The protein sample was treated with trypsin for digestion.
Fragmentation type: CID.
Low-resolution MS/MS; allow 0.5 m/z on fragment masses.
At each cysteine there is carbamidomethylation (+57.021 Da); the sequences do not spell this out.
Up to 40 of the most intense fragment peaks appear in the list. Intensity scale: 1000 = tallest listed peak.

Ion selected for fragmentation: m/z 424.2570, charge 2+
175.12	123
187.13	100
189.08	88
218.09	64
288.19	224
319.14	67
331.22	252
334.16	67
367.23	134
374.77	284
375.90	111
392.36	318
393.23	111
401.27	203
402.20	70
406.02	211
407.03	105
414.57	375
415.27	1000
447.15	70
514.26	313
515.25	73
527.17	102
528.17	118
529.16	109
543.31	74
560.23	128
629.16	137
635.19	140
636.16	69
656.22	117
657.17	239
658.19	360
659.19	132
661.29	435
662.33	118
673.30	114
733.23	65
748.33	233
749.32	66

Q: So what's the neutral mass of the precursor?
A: 846.499 Da, found by subtracting 1.00728 from the m/z and multiplying the difference by 2.

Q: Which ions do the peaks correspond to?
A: [(175.12, "y1+ +R"), (288.19, "y2+ +I"), (401.27, "y3+ +L"), (514.26, "y4+ +L"), (661.29, "y5+ +M[+15.9949]"), (331.22, "y5++"), (748.33, "y6+ +S"), (374.77, "y6++"), (187.13, "b2+ +VS"), (334.16, "b3+ +M[+15.9949]"), (447.15, "b4+ +L"), (560.23, "b5+ +L"), (673.30, "b6+ +I"), (415.27, "parent-H2O++"), (402.20, "y3+ iso1"), (515.25, "y4+ iso1"), (662.33, "y5+ iso1"), (749.32, "y6+ iso1")]

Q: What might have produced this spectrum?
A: VSM[+15.9949]LLIR (0.99)

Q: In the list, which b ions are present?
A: b2, b3, b4, b5 and b6.

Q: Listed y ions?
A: y1, y2, y3, y4, y5 and y6.

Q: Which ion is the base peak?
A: m/z 415.27 is identified as parent-H2O++, representing the whole peptide after loss of water.